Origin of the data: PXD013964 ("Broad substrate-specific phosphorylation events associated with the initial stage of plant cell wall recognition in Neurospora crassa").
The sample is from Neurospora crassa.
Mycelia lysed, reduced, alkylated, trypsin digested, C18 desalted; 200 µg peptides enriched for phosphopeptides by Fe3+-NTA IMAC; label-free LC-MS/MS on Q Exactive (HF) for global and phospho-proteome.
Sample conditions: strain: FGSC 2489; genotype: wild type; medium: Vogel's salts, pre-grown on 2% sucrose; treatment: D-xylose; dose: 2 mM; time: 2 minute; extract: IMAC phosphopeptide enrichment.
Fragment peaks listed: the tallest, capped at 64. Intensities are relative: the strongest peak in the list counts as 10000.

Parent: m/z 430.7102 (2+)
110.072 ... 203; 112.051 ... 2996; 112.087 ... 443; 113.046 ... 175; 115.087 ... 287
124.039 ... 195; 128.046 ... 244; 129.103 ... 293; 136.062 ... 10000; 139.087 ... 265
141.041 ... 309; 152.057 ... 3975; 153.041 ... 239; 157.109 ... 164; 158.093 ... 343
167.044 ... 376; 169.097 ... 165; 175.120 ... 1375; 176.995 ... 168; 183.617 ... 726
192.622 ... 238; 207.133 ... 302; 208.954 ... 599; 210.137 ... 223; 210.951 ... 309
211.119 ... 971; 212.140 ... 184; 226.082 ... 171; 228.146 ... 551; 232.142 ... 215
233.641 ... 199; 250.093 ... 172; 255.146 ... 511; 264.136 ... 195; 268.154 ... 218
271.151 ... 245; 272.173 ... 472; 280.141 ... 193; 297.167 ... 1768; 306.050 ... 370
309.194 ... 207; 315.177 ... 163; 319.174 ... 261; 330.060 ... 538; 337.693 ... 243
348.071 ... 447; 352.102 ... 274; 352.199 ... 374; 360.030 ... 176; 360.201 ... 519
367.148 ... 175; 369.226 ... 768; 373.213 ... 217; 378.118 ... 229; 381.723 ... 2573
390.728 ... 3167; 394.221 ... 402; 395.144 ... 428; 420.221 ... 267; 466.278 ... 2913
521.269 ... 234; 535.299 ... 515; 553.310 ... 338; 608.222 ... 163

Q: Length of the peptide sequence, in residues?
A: Residue count: 7.

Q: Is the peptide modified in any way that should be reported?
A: Yes, phosphorylation on S3.

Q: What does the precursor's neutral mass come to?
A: 859.406 Da, obtained as 2 × (m/z − 1.00728).

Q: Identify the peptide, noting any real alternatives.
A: ARS[Phospho]PPPR (prob. 99%)

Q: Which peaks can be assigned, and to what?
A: 112.09 = R-NH3 immonium, 157.11 = y1-H2O, 158.09 = y1-NH3, 175.12 = y1, 210.14 = b2-H2O, 211.12 = b2-NH3, 228.15 = b2, 233.64 = y4++, 255.15 = y2-NH3, 268.15 = y5-H3PO4++, 272.17 = y2, 297.17 = b3-H3PO4, 352.20 = y3-NH3, 367.15 = a3, 369.23 = y3, 378.12 = b3-NH3, 381.72 = precursor-H3PO4++, 394.22 = b4-H3PO4, 395.14 = b3, 466.28 = y4, 535.30 = y5-H3PO4

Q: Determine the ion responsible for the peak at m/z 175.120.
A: You are looking at y1 at m/z 175.120, which corresponds to the last residue (R), charge 1+.

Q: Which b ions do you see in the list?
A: b2 and b3.

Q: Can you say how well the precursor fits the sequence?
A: Using the theoretical m/z of 430.7106, one obtains an error of -0.8 ppm.

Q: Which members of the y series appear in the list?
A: y1, y2, y3 and y4.